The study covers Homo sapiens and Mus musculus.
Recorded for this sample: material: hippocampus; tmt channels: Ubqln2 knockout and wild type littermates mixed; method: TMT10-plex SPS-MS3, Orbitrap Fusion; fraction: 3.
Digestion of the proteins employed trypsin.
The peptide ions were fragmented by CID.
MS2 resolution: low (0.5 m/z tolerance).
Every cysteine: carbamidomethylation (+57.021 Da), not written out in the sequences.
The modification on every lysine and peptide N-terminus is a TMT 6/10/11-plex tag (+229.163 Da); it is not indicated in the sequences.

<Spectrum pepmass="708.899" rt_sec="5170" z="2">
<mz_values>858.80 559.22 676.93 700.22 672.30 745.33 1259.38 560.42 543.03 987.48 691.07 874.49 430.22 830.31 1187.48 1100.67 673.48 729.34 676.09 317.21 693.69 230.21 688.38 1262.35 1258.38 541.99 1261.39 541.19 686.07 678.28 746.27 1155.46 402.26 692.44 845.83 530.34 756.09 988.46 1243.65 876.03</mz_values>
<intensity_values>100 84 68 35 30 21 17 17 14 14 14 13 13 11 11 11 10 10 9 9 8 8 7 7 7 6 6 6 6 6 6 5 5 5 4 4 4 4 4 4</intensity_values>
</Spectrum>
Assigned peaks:
y5: 559.22
y6 +E: 688.38
y7 +G: 745.33
y8 +E: 874.49
y9 +L: 987.48
y10 +L: 1100.67
b1 +S: 317.21
b2 +L: 430.22
b4 +LE: 672.30
b5 +G: 729.34
b9: 1155.46
y5-H2O: 541.19
a2: 402.26
precursor-H2O++: 700.22
b4 13C: 673.48
y7 13C: 746.27
y9 13C: 988.46
Peptide: SLLEGEPSISR
Probability correct: 99%
Also possible: none in contention
Modifications: only the fixed ones; Chemical formula: C58[13C]4H106N15[15N]O21; Share of listed intensity explained: 45%; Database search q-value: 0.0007; Precursor neutral mass: 1415.783 Da